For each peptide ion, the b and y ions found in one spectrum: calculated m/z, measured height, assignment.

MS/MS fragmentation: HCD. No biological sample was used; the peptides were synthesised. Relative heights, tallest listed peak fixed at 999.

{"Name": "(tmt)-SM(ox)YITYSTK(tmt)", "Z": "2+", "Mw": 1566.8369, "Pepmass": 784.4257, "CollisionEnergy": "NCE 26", "mz_array": [376.28, 564.36, 727.42, 740.39, 828.47, 941.55], "intensity_array": [333, 333, 666, 666, 999, 333], "ann": ["y(1)", "y(3)", "y(4)", "b(4)", "y(5)", "y(6)"]}

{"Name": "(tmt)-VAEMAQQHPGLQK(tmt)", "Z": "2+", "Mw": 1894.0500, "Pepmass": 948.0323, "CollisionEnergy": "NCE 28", "mz_array": [329.24, 376.28, 529.32, 660.36, 731.40, 771.49, 859.45, 908.55, 987.51, 1124.57], "intensity_array": [91, 91, 91, 91, 91, 999, 182, 182, 272, 545], "ann": ["b(1)", "y(1)", "b(3)", "b(4)", "b(5)", "y(5)", "b(6)", "y(6)", "b(7)", "b(8)"]}

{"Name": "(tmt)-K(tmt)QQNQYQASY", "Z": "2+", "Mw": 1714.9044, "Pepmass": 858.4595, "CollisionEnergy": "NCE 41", "mz_array": [182.08, 269.11, 543.33, 587.43, 624.86, 688.89, 715.49, 724.41, 843.55, 957.59, 1085.65, 1248.71], "intensity_array": [110, 80, 999, 230, 420, 290, 120, 30, 100, 220, 150, 50], "ann": ["y(1)", "y(2)", "b(5)^2", "b(1)", "b(6)^2", "b(7)^2", "b(2)", "b(8)^2", "b(3)", "b(4)", "b(5)", "b(6)"]}

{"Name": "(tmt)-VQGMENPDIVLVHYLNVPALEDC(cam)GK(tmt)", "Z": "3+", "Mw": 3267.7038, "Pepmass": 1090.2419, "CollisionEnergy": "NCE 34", "mz_array": [329.24, 376.28, 433.30, 457.30, 593.33, 774.40, 831.45, 837.40, 888.44, 912.98, 969.52, 1026.54, 1076.08, 1100.52, 1118.57, 1213.61, 1312.68, 1331.68, 1425.76, 1444.77, 1524.83, 1607.83], "intensity_array": [83, 187, 83, 83, 229, 146, 416, 104, 312, 250, 166, 312, 250, 354, 999, 125, 104, 146, 146, 187, 166, 187], "ann": ["b(1)", "y(1)", "y(2)", "b(2)", "y(3)", "b(5)", "b(13)^2", "y(5)", "b(6)", "b(14)^2", "b(15)^2", "b(16)^2", "b(17)^2", "b(8)", "y(8)", "b(9)", "b(10)", "y(10)", "b(11)", "y(11)", "b(12)", "y(12)"]}

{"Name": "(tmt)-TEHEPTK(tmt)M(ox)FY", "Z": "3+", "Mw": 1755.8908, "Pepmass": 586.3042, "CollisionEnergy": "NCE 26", "mz_array": [182.08, 299.16, 329.15, 363.68, 412.21, 460.26, 462.73, 476.18, 516.28, 580.80, 597.32, 641.36, 714.88, 726.36, 788.42, 833.44, 934.49, 1031.54, 1160.59], "intensity_array": [40, 350, 70, 679, 120, 170, 70, 70, 999, 80, 569, 240, 50, 959, 30, 120, 80, 519, 30], "ann": ["y(1)", "b(3)^2", "y(2)", "b(4)^2", "b(5)^2", "b(2)", "b(6)^2", "y(3)", "y(6)^2", "y(7)^2", "b(3)", "b(7)^2", "b(8)^2", "b(4)", "b(9)^2", "y(4)", "y(5)", "y(6)", "y(7)"]}

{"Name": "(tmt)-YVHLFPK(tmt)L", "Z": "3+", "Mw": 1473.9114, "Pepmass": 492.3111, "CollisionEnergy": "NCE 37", "mz_array": [132.10, 293.71, 315.18, 367.24, 371.73, 393.23, 445.26, 489.36, 492.30, 586.41, 629.36, 733.48, 742.44, 846.57], "intensity_array": [20, 110, 999, 10, 110, 240, 10, 210, 909, 869, 609, 160, 60, 20], "ann": ["y(1)", "y(3)^2", "b(3)^2", "y(4)^2", "b(4)^2", "b(1)", "b(5)^2", "y(2)", "b(2)", "y(3)", "b(3)", "y(4)", "b(4)", "y(5)"]}

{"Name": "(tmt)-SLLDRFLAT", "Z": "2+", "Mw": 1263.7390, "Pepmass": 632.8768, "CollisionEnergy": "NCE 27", "mz_array": [120.07, 191.10, 317.20, 407.75, 430.29, 481.29, 537.83, 543.37, 573.35, 607.36, 658.40, 722.38, 835.47, 948.55, 1074.65], "intensity_array": [40, 90, 90, 190, 80, 60, 310, 90, 999, 490, 649, 70, 90, 150, 60], "ann": ["y(1)", "y(2)", "b(1)", "b(5)^2", "b(2)", "b(6)^2", "b(7)^2", "b(3)", "b(8)^2", "y(5)", "b(4)", "y(6)", "y(7)", "y(8)", "b(7)"]}

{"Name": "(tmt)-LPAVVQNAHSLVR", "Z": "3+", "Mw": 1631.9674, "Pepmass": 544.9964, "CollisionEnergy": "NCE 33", "mz_array": [175.12, 274.19, 306.18, 341.70, 343.25, 387.27, 398.72, 462.75, 474.30, 511.34, 512.29, 580.34, 610.41, 611.36, 623.86, 645.87, 680.40, 682.40, 709.48, 729.94, 796.44, 837.54, 924.50, 951.58, 1022.62, 1023.57, 1122.64], "intensity_array": [160, 20, 140, 50, 260, 40, 30, 40, 280, 539, 50, 40, 999, 290, 50, 70, 10, 230, 340, 10, 390, 90, 320, 50, 70, 130, 10], "ann": ["y(1)", "y(2)", "y(5)^2", "y(6)^2", "b(1)", "y(3)", "y(7)^2", "y(8)^2", "y(4)", "b(3)", "y(9)^2", "b(9)^2", "b(4)", "y(5)", "b(10)^2", "y(12)^2", "b(11)^2", "y(6)", "b(5)", "b(12)^2", "y(7)", "b(6)", "y(8)", "b(7)", "b(8)", "y(9)", "y(10)"]}

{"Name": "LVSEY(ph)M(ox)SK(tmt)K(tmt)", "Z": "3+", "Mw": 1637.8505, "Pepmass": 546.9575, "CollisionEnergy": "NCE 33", "mz_array": [213.16, 300.19, 367.27, 376.28, 410.79, 484.30, 605.82, 670.34, 713.86, 763.39], "intensity_array": [180, 20, 40, 110, 120, 100, 220, 100, 999, 70], "ann": ["b(2)", "b(3)", "y(2)^2", "y(1)", "y(3)^2", "y(4)^2", "y(5)^2", "y(6)^2", "y(7)^2", "y(8)^2"]}

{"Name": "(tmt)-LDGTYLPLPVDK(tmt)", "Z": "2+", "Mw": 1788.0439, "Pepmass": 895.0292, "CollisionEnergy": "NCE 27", "mz_array": [343.25, 376.28, 458.28, 491.30, 515.30, 590.37, 616.35, 687.42, 779.41, 800.51, 892.50, 897.56, 989.55, 1010.64, 1102.63, 1173.71, 1298.76, 1331.78, 1413.78, 1446.80], "intensity_array": [180, 999, 579, 150, 60, 10, 160, 490, 280, 20, 559, 549, 20, 100, 130, 40, 20, 60, 60, 20], "ann": ["b(1)", "y(1)", "b(2)", "y(2)", "b(3)", "y(3)", "b(4)", "y(4)", "b(5)", "y(5)", "b(6)", "y(6)", "b(7)", "y(7)", "b(8)", "y(8)", "b(10)", "y(10)", "b(11)", "y(11)"]}